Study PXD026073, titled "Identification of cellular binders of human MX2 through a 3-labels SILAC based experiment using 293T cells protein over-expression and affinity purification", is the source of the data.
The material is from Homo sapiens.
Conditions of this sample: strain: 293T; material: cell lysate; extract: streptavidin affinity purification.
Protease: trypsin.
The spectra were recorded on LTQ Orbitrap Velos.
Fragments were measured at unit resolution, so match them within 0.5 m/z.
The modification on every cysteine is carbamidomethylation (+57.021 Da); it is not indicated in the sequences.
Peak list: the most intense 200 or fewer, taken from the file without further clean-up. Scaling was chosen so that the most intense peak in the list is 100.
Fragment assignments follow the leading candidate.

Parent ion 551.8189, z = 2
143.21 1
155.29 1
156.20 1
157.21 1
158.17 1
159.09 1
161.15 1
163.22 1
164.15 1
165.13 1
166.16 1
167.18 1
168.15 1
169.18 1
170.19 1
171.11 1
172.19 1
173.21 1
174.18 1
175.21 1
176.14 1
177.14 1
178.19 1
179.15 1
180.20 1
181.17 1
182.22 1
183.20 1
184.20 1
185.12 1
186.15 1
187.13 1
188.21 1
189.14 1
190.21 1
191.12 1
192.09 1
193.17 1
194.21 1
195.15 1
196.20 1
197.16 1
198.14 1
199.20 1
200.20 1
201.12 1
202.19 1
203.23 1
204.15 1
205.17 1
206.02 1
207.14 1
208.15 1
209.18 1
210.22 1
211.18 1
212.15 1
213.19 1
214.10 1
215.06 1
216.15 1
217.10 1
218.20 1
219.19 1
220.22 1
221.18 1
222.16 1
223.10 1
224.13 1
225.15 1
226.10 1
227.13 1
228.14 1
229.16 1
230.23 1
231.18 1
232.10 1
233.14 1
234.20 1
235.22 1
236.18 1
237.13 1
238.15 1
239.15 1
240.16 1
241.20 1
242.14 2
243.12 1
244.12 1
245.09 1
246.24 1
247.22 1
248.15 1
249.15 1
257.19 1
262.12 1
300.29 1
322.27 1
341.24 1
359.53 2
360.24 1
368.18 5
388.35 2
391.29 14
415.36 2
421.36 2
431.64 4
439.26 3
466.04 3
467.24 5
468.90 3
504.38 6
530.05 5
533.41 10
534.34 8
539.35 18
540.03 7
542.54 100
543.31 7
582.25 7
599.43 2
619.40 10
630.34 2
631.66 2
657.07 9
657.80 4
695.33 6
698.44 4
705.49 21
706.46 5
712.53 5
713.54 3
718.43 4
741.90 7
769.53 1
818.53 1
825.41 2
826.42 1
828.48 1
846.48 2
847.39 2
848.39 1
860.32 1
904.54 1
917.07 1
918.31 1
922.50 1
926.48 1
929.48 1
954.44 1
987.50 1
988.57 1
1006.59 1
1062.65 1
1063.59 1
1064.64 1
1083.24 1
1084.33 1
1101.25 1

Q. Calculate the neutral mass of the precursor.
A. Neutral mass = 2 × (m/z − 1.00728) = 1101.623 Da.

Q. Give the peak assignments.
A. 391.29: y3 +PLR(+6) | 504.38: y4 +I | 619.40: y5 +D | 718.43: y6 +V | 846.48: y7 +Q | 599.43: b5 | 368.18: b3-NH3 | 467.24: b4-NH3 | 582.25: b5-NH3 | 695.33: b6-NH3 | 542.54: p-H2O++

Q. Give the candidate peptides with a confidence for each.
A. QQQVDIPLR(+6)
Est. probability: 0.99

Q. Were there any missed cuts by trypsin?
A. No, none.